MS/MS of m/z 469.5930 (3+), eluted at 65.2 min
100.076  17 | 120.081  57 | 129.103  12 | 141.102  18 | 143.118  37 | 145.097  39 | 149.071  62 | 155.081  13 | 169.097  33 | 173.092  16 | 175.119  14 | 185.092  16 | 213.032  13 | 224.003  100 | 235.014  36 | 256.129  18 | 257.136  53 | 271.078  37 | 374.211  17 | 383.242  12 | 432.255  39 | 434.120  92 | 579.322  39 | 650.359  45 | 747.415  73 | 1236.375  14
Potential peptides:
* ATTATTLPAFGVTR, probability 90%
Calculated mass: 1405.7565 Da; Intensity explained: 46%; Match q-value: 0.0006; Residues whose order the peaks leave open: A1-T2, T3-L7, G11-T13
Labelled peaks: 120.081 (Imm-F), 141.102 (int(PA-CO)), 145.097 (a2), 155.081 (b2-H2O), 169.097 (int(PA)), 173.092 (b2), 175.119 (y1), 256.129 (b3-H2O), 374.211 (y7++), 432.255 (y4), 579.322 (y5), 650.359 (y6), 747.415 (y7)

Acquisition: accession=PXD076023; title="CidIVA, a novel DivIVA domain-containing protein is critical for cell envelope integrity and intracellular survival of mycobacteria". Experimental condition: organism: Mycobacterium smegmatis; material: cell lysate immunoprecipitate; treatment: anti-FLAG pull-down; time: 12 h growth. Digest: trypsin. Instrument: orbitrap, HCD.